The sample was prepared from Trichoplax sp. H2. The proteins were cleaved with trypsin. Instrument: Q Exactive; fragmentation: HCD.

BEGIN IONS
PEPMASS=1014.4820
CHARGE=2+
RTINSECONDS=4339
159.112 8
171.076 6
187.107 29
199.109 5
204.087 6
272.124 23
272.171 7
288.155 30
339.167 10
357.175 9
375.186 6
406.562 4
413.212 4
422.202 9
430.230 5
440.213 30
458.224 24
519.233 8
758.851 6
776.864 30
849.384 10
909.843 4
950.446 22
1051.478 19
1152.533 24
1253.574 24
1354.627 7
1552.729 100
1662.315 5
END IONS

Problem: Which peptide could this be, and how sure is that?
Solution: SVTSTPTTTTTTTTQSC[Carbamidomethyl]PR
Certainty: very high

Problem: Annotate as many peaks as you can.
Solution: 159.112 (a2) | 187.107 (b2) | 199.109 (internal-TP) | 272.171 (y2) | 288.155 (b3) | 357.175 (b4-H2O) | 375.186 (b4) | 458.224 (b5-H2O) | 519.233 (y4) | 776.864 (y14^2+) | 849.384 (y7) | 950.446 (y8) | 1051.478 (y9) | 1152.533 (y10) | 1253.574 (y11) | 1354.627 (y12) | 1552.729 (y14)

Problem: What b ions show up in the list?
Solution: b2, b3 and b4.

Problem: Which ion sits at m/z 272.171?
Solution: m/z 272.171 is assigned as y2, that is, the last 2 residues (PR), charge 1+.